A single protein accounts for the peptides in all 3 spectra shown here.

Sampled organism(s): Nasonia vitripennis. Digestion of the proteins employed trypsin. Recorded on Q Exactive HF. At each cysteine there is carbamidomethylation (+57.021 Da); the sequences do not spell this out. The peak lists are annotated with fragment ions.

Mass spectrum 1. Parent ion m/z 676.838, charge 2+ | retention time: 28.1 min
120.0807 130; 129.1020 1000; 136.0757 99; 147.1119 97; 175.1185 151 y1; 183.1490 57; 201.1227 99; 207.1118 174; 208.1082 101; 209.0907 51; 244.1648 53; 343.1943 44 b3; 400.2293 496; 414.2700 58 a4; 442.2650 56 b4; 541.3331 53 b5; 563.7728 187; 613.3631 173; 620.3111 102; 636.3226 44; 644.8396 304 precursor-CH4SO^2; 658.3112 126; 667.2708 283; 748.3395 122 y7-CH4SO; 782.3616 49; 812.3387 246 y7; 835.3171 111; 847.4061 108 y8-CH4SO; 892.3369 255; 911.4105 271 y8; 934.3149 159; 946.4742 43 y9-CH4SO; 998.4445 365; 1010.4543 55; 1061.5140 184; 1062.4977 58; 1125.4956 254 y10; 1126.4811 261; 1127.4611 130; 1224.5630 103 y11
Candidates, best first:
- KVDVVSCVM[+15.9949]GSR | almost certain

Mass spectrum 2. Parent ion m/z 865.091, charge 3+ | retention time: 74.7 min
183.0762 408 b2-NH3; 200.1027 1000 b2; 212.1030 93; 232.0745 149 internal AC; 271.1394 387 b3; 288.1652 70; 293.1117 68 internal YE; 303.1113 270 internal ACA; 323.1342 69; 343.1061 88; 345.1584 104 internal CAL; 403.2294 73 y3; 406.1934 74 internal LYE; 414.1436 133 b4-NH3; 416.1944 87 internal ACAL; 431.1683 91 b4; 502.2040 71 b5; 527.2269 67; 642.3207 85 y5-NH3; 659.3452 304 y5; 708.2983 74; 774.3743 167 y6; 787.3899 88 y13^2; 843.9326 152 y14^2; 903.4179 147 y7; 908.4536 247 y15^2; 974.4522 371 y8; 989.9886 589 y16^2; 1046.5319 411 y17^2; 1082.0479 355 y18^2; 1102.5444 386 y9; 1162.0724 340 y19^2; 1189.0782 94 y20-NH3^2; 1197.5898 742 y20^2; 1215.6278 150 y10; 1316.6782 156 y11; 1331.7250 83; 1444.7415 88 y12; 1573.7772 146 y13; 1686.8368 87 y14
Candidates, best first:
- AQACALYEIEQTIKAEDQQQQK | almost certain

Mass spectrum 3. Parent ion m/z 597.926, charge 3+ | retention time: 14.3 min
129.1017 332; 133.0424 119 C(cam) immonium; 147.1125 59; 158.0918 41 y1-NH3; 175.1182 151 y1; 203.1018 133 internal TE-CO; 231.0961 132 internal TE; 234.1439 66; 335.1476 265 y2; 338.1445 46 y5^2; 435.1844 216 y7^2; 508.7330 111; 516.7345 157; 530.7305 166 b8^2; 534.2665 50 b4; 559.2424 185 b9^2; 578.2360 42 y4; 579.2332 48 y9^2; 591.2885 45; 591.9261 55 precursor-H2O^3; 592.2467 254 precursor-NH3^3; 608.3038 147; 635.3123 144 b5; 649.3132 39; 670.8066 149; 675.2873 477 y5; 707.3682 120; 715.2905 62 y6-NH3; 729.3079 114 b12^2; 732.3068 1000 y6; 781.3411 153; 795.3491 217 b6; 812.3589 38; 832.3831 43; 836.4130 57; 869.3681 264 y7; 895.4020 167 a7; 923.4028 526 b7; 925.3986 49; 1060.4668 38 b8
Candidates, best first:
- RTEFTCQHGPNECR | almost certain

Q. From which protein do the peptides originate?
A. Gamma-interferon inducible lysosomal thiol reductase (100117923, A0A7M7LLQ4).

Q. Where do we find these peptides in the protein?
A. RTEFTCQHGPNECR (78-91), AQACALYEIEQTIKAEDQQQQK (95-116), KVDVVSCVMGSR (117-128).

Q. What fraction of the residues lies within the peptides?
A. That is 48 of 218 residues, so 22%.